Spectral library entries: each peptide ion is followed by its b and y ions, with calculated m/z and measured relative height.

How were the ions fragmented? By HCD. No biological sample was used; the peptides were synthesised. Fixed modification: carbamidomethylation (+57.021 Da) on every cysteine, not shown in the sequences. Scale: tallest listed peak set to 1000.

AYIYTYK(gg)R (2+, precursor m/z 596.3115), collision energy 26
175.1190 | 40 y1;
235.1077 | 590 b2;
348.1918 | 230 b3;
417.2568 | 50 y2;
422.7192 | 50 y5^2;
479.2613 | 150 y6^2;
511.2551 | 20 b4;
560.7929 | 30 y7^2;
580.3202 | 190 y3;
612.3028 | 10 b5;
681.3679 | 520 y4;
844.4312 | 1000 y5;
957.5153 | 360 y6

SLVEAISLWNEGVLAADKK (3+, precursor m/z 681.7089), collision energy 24
147.1128 | 20 y1;
201.1234 | 660 b2;
275.2078 | 70 y2;
300.1918 | 200 b3;
390.2347 | 20 y3;
401.2451 | 20 y8^2;
429.2344 | 70 b4;
461.2718 | 30 y4;
500.2715 | 100 b5;
522.7878 | 20 y10^2;
532.3090 | 40 y5;
613.3555 | 40 b6;
615.8275 | 100 y11^2;
645.3930 | 50 y6;
672.3695 | 100 y12^2;
700.3876 | 20 b7;
715.8856 | 450 y13^2;
772.4276 | 390 y14^2;
801.4828 | 40 y8;
807.9461 | 600 y15^2;
872.4674 | 1000 y16^2;
922.0016 | 970 y17^2;
930.5255 | 20 y9;
1044.5684 | 60 y10;
1230.6477 | 60 y11;
1430.7638 | 30 y13

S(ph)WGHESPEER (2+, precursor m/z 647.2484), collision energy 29
175.1190 | 270 y1;
304.1616 | 590 y2;
442.1989 | 1000 y7^2;
470.7096 | 420 y8^2;
530.2569 | 330 y4;
548.1653 | 70 b4;
563.7493 | 390 y9^2;
617.2889 | 710 y5;
677.2079 | 60 b5;
746.3315 | 610 y6;
883.3904 | 390 y7;
940.4119 | 140 y8;
990.3353 | 70 b8

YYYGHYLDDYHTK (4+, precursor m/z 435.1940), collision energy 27
147.1128 | 200 y1;
193.1133 | 140 y3^2;
248.1605 | 370 y2;
274.6450 | 750 y4^2;
327.1339 | 230 b2;
332.1585 | 270 y5^2;
342.6425 | 60 b5^2;
385.2194 | 400 y3;
389.6719 | 160 y6^2;
397.8525 | 310 y9^3;
416.8596 | 200 y10^3;
446.2140 | 140 y7^2;
471.2141 | 730 y11^3;
525.5685 | 320 y12^3;
527.7457 | 170 y8^2;
548.2827 | 400 y4;
596.2751 | 240 y9^2;
624.7858 | 1000 y10^2;
663.3097 | 280 y5;
706.3175 | 740 y11^2;
778.3366 | 630 y6;
891.4207 | 420 y7;
1054.4840 | 480 y8